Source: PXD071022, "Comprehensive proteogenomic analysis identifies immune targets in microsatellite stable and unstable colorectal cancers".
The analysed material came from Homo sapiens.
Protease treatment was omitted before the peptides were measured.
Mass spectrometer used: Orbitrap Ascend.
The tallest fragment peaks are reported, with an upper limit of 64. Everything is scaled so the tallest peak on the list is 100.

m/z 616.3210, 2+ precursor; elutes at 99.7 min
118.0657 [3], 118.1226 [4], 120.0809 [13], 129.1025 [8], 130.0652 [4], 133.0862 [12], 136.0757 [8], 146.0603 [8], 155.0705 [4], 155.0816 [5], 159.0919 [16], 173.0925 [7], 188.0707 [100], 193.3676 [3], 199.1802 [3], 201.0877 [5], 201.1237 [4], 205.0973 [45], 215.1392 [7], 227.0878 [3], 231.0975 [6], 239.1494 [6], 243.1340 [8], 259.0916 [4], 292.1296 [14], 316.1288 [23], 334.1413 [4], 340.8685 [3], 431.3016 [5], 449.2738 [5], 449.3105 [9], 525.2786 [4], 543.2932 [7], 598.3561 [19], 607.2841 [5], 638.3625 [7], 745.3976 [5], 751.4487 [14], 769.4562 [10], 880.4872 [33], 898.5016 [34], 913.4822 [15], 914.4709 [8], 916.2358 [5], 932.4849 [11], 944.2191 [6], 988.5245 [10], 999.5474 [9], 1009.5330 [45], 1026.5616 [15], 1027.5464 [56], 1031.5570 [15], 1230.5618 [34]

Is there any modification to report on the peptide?
No.

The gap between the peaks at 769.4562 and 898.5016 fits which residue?
gap=129.0454; residue=glutamate (E); residue mass=129.0426

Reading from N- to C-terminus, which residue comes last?
Tryptophan [W].

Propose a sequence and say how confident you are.
EAVSRILEEW, probability 0.99

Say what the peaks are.
b9 = 1027.5464, y1 = 205.0973, b9-H2O = 1009.5330, b8 = 898.5016, b8-H2O = 880.4872, y2-H2O = 316.1288, imm(W) = 159.0919, y8 = 1031.5570, b7-H2O = 751.4487, y7 = 932.4849, b7 = 769.4562, a9 = 999.5474, y7-H2O = 914.4709, internal LE = 243.1340, b6-H2O = 638.3625, internal LE-CO = 215.1392, a2 = 173.0925, b5 = 543.2932, internal EE-CO = 231.0975, b2 = 201.0877, b5-H2O = 525.2786, y2 = 334.1413, internal EE = 259.0916

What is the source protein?
WW domain-containing oxidoreductase (WWOX, Q9NZC7), residues 163 to 172.

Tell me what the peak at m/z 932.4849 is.
The signal at m/z 932.4849 is annotated y7: the last 7 residues (SRILEEW), charge 1+.

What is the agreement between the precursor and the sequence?
From the calculated m/z, 616.3195, an error of +2.4 ppm follows.

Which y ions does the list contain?
y1, y2, y7 and y8.